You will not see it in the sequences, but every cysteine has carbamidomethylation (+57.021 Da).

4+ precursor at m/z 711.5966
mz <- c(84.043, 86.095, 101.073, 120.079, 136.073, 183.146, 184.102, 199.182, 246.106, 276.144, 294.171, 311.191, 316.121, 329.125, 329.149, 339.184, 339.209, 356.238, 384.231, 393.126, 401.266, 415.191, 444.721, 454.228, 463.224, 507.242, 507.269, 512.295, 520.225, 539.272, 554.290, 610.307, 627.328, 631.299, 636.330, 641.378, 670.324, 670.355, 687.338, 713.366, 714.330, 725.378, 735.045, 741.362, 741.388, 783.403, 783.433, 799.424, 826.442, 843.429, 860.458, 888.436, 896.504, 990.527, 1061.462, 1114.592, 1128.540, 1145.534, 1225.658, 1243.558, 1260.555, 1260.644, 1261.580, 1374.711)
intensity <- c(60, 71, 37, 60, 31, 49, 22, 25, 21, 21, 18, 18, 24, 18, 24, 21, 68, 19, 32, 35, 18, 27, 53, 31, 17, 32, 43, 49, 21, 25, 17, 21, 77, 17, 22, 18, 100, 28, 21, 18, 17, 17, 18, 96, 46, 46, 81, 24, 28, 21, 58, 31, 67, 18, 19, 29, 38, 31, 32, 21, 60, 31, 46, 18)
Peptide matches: {"RNLQDNFQEDPIQMSMIIYSCLK": "high, 99%"}
Modifications: only the fixed ones
Elemental formula: C122H195N33O39S3
Monoisotopic mass: 2842.3452 Da
Backbone bonds with an ion: 12 of 22
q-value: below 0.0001
Protein's organism: Homo sapiens
Neutral mass: 2842.357 Da
Order taken from the database: R1-L3, Q8-E9, P11-I12, Q13-M16, S20-K23
Ion assignments: 84.043: imm E-H2O, 86.095: imm L/I, 101.073: imm Q, 120.079: imm F, 136.073: imm Y, 356.238: a3, 384.231: b3, 444.721: b7(2+), 454.228: int DPIQ, 507.269: y4, 512.295: b4, 627.328: b5, 670.324: y5, 687.338: y11(2+), 713.366: a6, 741.362: b6, 783.403: y6, 888.436: b7, 896.504: y7, 1145.534: b9, 1243.558: b10-NH3, 1260.555: b10

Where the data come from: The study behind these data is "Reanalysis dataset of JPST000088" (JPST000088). The analysed material came from Homo sapiens. Proteins were proteolysed with trypsin. Data were collected on TripleTOF 5600.